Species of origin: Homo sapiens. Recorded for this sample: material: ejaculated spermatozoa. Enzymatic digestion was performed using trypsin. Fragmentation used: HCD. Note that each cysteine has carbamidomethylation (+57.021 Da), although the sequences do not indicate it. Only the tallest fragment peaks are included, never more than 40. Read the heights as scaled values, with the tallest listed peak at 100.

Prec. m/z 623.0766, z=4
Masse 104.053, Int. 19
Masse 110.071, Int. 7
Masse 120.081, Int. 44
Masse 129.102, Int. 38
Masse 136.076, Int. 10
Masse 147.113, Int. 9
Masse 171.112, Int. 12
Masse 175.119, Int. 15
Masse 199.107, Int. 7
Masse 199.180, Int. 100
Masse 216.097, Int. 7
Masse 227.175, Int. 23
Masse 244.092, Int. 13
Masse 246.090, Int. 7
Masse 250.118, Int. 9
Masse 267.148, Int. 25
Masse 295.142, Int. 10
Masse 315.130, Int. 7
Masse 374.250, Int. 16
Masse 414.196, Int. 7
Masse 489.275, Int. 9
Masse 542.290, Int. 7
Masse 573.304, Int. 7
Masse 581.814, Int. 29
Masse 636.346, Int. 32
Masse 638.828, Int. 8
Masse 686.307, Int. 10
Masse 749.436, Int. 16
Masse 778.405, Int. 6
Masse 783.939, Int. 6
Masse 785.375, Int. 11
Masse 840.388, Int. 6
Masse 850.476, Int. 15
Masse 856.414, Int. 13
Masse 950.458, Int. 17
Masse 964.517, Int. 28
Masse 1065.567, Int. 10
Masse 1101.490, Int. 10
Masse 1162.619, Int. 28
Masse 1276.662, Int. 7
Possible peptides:
1. LIGDAAKN(+0.98)QVAMNPTNTIFDAKR	tentative
2. LIGDAAKNQ(+0.98)VAMNPTNTIFDAKR	doubtful
Localization is not certain.
From protein: Heat shock-related 70 kDa protein 2 (HSPA2, P54652)
Measured neutral mass: 2488.277 Da
Marked peaks (best match): imm M 104.05, imm F 120.08, IG internal 171.11, y1 175.12, PT internal 199.11, a2 199.18, TN internal 216.10, b2 227.18, N(+0.98)Q internal 244.09, MN internal 246.09, GDAA internal 315.13, y3 374.25, N(+0.98)QVA internal 414.20, y4 489.28, y10-NH3++ 573.30, y10++ 581.81, y5 636.35, y6 749.44, y7 850.48, y8 964.52, y9 1065.57, y10 1162.62, y11 1276.66